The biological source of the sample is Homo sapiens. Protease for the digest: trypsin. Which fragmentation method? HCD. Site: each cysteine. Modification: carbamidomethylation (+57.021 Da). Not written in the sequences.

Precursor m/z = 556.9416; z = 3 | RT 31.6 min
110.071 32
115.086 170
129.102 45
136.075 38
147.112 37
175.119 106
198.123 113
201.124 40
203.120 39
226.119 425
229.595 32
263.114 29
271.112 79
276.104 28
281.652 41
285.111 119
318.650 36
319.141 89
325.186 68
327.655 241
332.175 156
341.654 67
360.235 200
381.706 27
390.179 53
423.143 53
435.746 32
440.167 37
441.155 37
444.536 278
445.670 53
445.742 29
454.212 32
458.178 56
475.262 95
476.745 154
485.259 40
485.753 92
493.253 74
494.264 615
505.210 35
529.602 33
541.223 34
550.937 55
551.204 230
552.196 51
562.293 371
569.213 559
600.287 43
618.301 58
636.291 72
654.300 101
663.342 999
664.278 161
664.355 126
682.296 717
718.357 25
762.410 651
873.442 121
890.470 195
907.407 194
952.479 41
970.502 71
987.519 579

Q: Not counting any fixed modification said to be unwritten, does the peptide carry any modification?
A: Yes. Reportable: acetylation on the N-terminus and oxidation on M1.

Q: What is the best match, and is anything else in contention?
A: (ac)-M(ox)HNQIPQVTSDGKR (prob. 0.99)

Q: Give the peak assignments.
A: 110.07 immonium H | 175.12 y1 | 198.12 internal-PQ-CO | 201.12 internal-VT | 226.12 internal-PQ | 263.11 b2-CH4SO | 276.10 b4-H2O++ | 281.65 y5++ | 285.11 b4++ | 325.19 internal-PQV | 332.18 y6++ | 341.65 b5++ | 360.24 y3 | 381.71 y7++ | 390.18 b6++ | 423.14 b3-H2O | 441.16 b3 | 445.74 y8++ | 454.21 b7++ | 475.26 y4 | 485.26 y9-H2O++ | 485.75 y9-NH3++ | 493.25 internal-HNQI | 494.26 y9++ | 550.94 precursor-H2O+++ | 551.20 b4-H2O | 562.29 y5 | 569.21 b4 | 618.30 b5-CH4SO | 654.30 a5 | 663.34 y6 | 682.30 b5 | 762.41 y7 | 873.44 y8-NH3 | 890.47 y8 | 907.41 b7 | 970.50 y9-NH3 | 987.52 y9

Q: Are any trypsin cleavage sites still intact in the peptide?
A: 1 found, after K13.

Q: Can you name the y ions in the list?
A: y1, y3, y4, y5, y6, y7, y8 and y9.

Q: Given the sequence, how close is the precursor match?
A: The error is -1.2 ppm, given a calculated m/z of 556.9423.

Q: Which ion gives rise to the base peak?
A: That peak, m/z 663.342, is y6: the last 6 residues (TSDGKR), charge 1+.